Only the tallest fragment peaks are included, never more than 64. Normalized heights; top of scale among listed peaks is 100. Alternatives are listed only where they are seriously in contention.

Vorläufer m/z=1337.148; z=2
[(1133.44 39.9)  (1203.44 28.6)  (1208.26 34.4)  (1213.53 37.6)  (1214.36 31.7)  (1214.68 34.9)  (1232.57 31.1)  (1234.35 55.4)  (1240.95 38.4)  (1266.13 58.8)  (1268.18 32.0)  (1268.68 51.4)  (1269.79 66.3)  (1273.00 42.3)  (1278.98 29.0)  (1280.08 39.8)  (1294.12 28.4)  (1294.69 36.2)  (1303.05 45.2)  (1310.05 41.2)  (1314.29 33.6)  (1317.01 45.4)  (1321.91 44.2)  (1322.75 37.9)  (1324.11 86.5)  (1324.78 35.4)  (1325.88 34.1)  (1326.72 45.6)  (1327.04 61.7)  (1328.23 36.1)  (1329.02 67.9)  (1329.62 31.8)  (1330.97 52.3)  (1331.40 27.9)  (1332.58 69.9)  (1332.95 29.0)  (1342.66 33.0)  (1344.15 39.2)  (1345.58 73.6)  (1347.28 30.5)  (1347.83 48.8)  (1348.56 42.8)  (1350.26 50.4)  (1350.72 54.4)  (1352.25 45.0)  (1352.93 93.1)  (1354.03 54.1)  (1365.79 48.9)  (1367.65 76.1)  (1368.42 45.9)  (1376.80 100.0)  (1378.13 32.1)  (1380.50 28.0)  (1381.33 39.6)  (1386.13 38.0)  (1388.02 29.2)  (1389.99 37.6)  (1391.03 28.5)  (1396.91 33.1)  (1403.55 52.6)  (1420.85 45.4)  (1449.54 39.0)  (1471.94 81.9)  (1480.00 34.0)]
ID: TILDEAAMNLFQLGDSAYGGFGSAPK [about even, 60%]; something else [about even, 40%]
Explained peaks: 1213.53 y13, 1214.36 y13 isotope, 1326.72 y14, 1347.83 b12

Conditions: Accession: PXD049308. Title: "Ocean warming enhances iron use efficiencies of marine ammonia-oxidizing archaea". organism=Nitrosopumilus maritimus SCM1. Conditions of this sample: strain: SCM1; material: whole cells; medium: trace metal clean medium with 1 mM ammonia. Proteolysis was carried out with trypsin. Measurements were performed with Orbitrap Fusion as the instrument. Low-resolution MS/MS; allow 0.5 m/z on fragment masses.